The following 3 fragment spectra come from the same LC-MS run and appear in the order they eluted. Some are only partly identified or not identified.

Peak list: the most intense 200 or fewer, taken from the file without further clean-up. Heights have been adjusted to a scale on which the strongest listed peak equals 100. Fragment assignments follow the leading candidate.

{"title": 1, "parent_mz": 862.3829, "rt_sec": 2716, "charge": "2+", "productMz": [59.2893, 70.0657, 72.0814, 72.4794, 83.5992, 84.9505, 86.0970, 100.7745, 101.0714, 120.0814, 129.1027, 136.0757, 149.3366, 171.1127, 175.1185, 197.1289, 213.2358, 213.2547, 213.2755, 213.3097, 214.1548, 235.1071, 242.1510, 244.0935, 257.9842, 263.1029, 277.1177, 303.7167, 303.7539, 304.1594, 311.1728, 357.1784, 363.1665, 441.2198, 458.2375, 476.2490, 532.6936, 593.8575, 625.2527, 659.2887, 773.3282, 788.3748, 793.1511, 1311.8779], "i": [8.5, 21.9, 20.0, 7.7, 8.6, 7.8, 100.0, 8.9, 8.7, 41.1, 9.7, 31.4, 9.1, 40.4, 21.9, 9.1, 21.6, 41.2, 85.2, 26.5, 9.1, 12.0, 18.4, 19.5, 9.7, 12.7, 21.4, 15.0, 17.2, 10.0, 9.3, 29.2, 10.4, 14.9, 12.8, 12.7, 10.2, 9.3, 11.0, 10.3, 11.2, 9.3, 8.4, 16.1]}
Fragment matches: 175.1185 (y1 +R), 304.1594 (y2 +E), 441.2198 (y3 +H), 659.2887 (y5 +SM), 773.3282 (y6 +N), 171.1127 (b2 +LG), 242.1510 (b3 +A), 357.1784 (b4 +D), 214.1548 (a3), 244.0935 (GAD internal), 72.0814 (Imm-V), 86.0970 (Imm-L/I), 120.0814 (Imm-F)
Sequence: LGADFEMSVNSMHER as its M+1 isotope (99%)
Modifications: none | Measured neutral mass: 1722.751 Da (M+1 peak) | Order not fixed by the main ion series: L1-G2, F5-V9, S11-M12

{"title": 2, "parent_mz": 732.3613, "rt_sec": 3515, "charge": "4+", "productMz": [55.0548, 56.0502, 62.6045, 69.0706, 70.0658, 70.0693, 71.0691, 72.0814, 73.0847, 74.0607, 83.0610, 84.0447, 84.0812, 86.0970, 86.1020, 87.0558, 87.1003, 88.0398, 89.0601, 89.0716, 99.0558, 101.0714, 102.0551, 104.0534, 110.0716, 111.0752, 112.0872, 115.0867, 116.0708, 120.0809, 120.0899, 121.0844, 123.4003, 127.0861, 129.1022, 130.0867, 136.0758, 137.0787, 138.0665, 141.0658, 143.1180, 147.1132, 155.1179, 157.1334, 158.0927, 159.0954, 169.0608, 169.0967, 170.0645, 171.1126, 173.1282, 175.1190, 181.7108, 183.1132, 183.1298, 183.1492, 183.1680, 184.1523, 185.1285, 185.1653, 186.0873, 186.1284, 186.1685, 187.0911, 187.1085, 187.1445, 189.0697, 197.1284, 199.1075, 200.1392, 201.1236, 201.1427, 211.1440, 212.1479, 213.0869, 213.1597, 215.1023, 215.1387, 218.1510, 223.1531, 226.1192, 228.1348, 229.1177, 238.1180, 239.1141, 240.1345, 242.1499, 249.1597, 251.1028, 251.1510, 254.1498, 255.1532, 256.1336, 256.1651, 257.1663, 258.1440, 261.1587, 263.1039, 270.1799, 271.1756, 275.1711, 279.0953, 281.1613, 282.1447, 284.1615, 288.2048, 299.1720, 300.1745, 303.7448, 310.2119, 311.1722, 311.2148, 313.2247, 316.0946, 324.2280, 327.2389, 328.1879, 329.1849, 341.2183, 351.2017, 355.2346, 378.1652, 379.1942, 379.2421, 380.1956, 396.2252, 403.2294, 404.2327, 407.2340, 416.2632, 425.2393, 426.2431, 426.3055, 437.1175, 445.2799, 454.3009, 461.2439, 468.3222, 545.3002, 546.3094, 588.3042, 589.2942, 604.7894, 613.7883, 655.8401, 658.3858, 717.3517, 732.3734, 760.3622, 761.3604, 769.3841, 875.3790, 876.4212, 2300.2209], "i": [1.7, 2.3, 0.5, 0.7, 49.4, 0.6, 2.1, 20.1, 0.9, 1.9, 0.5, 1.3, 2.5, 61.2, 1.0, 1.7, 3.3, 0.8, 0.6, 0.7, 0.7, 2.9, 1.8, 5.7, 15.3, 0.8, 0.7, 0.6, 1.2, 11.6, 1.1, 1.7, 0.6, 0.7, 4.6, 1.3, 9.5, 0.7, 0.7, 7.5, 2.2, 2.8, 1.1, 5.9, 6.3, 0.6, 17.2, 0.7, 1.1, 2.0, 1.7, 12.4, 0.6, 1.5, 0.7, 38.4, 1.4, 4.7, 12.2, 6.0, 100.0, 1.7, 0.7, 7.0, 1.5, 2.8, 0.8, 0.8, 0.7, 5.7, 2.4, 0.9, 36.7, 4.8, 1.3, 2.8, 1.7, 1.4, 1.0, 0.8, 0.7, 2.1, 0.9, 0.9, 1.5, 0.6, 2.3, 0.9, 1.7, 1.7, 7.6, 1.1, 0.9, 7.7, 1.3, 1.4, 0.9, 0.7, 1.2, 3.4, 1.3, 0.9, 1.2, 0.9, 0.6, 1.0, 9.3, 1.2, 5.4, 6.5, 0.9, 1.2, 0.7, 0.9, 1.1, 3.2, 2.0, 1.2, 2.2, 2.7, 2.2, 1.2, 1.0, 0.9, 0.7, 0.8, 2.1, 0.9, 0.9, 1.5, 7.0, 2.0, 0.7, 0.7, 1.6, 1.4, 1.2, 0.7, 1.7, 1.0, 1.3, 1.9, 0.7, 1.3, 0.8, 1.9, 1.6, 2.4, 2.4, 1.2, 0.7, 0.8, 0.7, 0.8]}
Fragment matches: 175.1190 (y1 +R), 403.2294 (y3 +LD), 589.2942 (y5 +GE), 760.3622 (y7 +GN), 875.3790 (y8 +D), 613.7883 (y11++ +HTI), 186.0873 (b2 +AN), 299.1720 (b3 +L), 396.2252 (b4 +P), 604.7894 (y11-H2O++), 169.0608 (b2-NH3), 281.1613 (b3-H2O), 282.1447 (b3-NH3), 379.1942 (b4-NH3), 158.0927 (a2), 271.1756 (a3), 183.1492 (LP-CO internal), 185.1653 (LV-CO internal), 187.1085 (VD-CO internal), 187.1445 (TI-CO internal), 197.1284 (TI-H2O internal), 200.1392 (NL-CO internal), 201.1236 (ID-CO internal), 211.1440 (LP internal), 213.1597 (LV internal), 215.1023 (VD internal), 215.1387 (TI internal), 228.1348 (NL internal), 229.1177 (ID internal), 239.1141 (HT internal), 251.1028 (DY-CO internal), 251.1510 (LH internal), 270.1799 (GVL internal), 279.0953 (DY internal), 310.2119 (PLV internal), 324.2280 (LPL internal), 328.1879 (LVD internal), 378.1652 (VDY internal), 425.2393 (PLVD internal), 588.3042 (PLVDY internal), 70.0658 (Imm-P), 72.0814 (Imm-V), 74.0607 (Imm-T), 84.0447 (Imm-E-H2O), 86.0970 (Imm-L/I), 87.0558 (Imm-N), 88.0398 (Imm-D), 102.0551 (Imm-E), 110.0716 (Imm-H), 112.0872 (Imm-R-NH3), 136.0758 (Imm-Y), 71.0691 (Imm-P isotope), 73.0847 (Imm-V isotope), 87.1003 (Imm-L/I isotope), 111.0752 (Imm-H isotope), 137.0787 (Imm-Y isotope), 159.0954 (a2 isotope), 170.0645 (b2-NH3 isotope), 184.1523 (LP-CO internal isotope), 186.1685 (LV-CO internal isotope), 187.0911 (b2 isotope), 201.1427 (NL-CO internal isotope), 212.1479 (LP internal isotope), 300.1745 (b3 isotope), 311.2148 (PLV internal isotope), 404.2327 (y3 isotope), 426.2431 (PLVD internal isotope), 761.3604 (y7 isotope)
Sequence: ANLPLVDYYENHGVLHTIDGNGELDR as its M+2 isotope (75%)
Measured neutral mass: 2925.416 Da (M+2 peak)

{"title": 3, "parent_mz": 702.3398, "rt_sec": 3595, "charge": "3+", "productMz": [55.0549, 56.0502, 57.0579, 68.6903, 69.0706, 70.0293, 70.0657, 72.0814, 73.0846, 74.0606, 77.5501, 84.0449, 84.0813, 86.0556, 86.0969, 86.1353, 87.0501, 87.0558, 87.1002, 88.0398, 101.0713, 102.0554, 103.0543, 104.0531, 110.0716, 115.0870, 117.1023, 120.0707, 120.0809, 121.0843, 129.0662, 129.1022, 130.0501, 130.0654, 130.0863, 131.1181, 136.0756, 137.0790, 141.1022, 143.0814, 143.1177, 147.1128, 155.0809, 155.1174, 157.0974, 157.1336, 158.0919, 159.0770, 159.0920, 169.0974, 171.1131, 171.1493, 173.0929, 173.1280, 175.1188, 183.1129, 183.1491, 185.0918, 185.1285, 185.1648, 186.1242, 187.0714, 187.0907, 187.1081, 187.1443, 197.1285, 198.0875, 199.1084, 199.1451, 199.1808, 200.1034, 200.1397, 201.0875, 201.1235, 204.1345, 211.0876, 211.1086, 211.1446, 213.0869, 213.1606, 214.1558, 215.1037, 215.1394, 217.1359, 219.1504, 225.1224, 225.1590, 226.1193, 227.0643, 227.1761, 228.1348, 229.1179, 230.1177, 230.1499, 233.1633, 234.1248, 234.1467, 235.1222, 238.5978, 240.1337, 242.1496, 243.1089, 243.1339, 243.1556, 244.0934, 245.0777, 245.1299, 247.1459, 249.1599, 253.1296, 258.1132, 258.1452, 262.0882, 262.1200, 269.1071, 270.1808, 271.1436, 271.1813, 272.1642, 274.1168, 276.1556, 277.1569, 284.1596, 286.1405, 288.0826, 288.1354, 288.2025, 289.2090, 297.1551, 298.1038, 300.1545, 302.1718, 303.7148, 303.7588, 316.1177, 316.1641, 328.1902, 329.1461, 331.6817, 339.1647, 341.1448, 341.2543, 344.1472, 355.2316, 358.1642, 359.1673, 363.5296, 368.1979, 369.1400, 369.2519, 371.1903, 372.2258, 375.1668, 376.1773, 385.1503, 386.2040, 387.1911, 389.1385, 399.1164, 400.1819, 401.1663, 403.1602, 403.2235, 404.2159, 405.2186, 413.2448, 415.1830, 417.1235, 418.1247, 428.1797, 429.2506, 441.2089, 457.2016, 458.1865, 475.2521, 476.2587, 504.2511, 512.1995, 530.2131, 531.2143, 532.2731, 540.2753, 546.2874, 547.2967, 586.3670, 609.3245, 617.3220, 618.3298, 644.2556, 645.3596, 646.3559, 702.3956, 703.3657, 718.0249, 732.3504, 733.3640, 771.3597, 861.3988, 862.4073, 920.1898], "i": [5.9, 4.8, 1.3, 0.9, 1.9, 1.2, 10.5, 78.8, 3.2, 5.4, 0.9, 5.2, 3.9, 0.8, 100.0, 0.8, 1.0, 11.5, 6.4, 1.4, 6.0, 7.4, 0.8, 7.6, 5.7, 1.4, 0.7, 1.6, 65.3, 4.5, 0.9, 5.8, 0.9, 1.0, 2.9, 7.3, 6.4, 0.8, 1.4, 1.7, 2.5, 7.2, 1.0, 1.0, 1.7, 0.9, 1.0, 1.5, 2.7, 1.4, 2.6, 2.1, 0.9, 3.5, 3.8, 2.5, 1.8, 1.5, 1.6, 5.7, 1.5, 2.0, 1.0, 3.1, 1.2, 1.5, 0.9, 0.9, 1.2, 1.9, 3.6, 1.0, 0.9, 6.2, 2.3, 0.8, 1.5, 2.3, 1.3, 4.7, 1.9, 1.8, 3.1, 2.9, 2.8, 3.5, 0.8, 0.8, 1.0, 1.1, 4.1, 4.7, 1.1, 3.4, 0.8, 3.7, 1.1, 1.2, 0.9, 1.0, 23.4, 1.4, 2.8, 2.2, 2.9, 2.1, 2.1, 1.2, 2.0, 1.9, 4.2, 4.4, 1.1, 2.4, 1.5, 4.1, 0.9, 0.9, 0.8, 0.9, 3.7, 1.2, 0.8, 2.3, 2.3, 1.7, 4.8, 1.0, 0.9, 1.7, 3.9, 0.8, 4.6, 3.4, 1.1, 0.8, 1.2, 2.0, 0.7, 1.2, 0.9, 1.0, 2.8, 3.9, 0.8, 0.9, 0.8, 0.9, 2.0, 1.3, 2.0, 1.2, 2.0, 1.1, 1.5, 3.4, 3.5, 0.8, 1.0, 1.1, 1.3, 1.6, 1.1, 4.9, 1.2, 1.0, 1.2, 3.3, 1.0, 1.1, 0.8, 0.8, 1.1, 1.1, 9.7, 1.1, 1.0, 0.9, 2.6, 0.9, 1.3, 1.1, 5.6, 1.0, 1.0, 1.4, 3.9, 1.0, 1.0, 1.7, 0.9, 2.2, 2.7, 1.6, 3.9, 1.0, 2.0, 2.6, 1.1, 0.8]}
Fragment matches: 147.1128 (y1 +K), 74.0606 (y1++), 276.1556 (y2 +E), 404.2159 (y3 +Q), 475.2521 (y4 +A), 546.2874 (y5 +A), 617.3220 (y6 +A), 732.3504 (y7 +D), 861.3988 (y8 +E), 242.1496 (b2 +LQ), 355.2316 (b3 +I), 771.3597 (b7), 129.1022 (y1-H2O), 130.0863 (y1-NH3), 258.1452 (y2-H2O), 386.2040 (y3-H2O), 387.1911 (y3-NH3), 358.1642 (y7-NH3++), 225.1224 (b2-NH3), 214.1558 (a2), 115.0870 (AA-CO internal), 143.0814 (AA internal), 159.0770 (DA-CO internal), 187.0714 (DA internal), 200.1034 (AQ internal), 200.1397 (LN-CO internal), 201.1235 (IN(+0.98)-CO internal), 215.1394 (EL-CO internal), 219.1504 (FV-CO internal), 227.0643 (DE-H2O internal), 228.1348 (LN internal), 229.1179 (IN(+0.98) internal), 234.1248 (NF-CO internal), 243.1339 (EL internal), 245.0777 (DE internal), 247.1459 (FV internal), 262.1200 (NF internal), 286.1405 (IN(+0.98)G internal), 288.0826 (N(+0.98)GD internal), 329.1461 (AQE internal), 344.1472 (VED internal), 400.1819 (AAQE internal), 401.1663 (IN(+0.98)GD internal), 415.1830 (GDEL internal), 417.1235 (N(+0.98)GDE internal), 72.0814 (Imm-V), 84.0449 (Imm-E-H2O), 84.0813 (Imm-K-NH3), 86.0969 (Imm-L/I), 87.0558 (Imm-N), 88.0398 (Imm-D), 101.0713 (Imm-Q), 102.0554 (Imm-E), 120.0809 (Imm-F), 73.0846 (Imm-V isotope), 121.0843 (Imm-F isotope), 243.1556 (b2 isotope), 277.1569 (y2 isotope), 405.2186 (y3 isotope), 418.1247 (N(+0.98)GDE internal isotope), 476.2587 (y4 isotope), 618.3298 (y6 isotope), 862.4073 (y8 isotope)
Sequence: LQIN(+0.98)GDELNFVEDAAAQEK (80%); else LQINGDELN(+0.98)FVEDAAAQEK (5%)
Measured neutral mass: 2103.998 Da

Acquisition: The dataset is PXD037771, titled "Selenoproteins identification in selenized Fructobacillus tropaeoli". The sample is from Fructobacillus tropaeoli. Sample conditions: strain: CRL 2034; material: cell-free extract; medium: MRSf; time: 24 h growth; extract: size-exclusion chromatography selenium peak fraction, trypsin digest. Proteins were proteolysed with trypsin. Run on Q Exactive HF, fragmented with HCD.